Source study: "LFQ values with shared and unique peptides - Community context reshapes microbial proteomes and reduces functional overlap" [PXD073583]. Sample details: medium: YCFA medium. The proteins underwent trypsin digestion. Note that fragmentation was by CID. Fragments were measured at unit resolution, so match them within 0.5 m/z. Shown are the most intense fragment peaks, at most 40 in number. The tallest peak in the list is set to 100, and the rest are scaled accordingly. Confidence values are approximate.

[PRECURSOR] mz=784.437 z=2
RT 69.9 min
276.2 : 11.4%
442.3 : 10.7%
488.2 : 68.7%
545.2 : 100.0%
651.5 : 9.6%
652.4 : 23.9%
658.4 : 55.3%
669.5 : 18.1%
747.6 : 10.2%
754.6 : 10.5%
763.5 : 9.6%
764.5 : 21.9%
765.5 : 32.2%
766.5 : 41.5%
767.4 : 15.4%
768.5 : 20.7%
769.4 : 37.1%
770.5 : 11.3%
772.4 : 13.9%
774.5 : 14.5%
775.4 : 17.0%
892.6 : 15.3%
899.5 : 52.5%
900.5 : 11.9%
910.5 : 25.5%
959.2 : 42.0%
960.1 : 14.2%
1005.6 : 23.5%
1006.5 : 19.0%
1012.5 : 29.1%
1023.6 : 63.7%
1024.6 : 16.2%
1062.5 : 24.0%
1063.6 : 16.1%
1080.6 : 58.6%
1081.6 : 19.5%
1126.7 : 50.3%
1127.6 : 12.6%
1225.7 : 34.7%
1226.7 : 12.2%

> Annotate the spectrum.
y2: 276.2
y4: 488.2
y5: 545.2
y6: 658.4
y8: 899.5
y9: 1012.5
y10: 1126.7
y11: 1225.7
b5: 442.3
b9: 910.5
b10: 1023.6
b11: 1080.6
b7-17: 652.4
b8-18: 764.5
b9-18: 892.6
b10-18: 1005.6
b11-18: 1062.5
precursor-18(2+): 775.4
y8+i: 900.5
b10+i: 1024.6
b11+i: 1081.6
y10+i: 1127.6
y11+i: 1226.7

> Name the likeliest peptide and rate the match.
GTAIVNLLQLGPDEK 99%

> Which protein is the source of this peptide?
DNA gyrase subunit A (gyrA, A0A1M6C5E6, Butyrivibrio fibrisolvens), residues 610 to 624.

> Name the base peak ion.
m/z 545.2 is y5: the last 5 residues (GPDEK), charge 1+.

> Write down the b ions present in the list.
b5, b9, b10 and b11.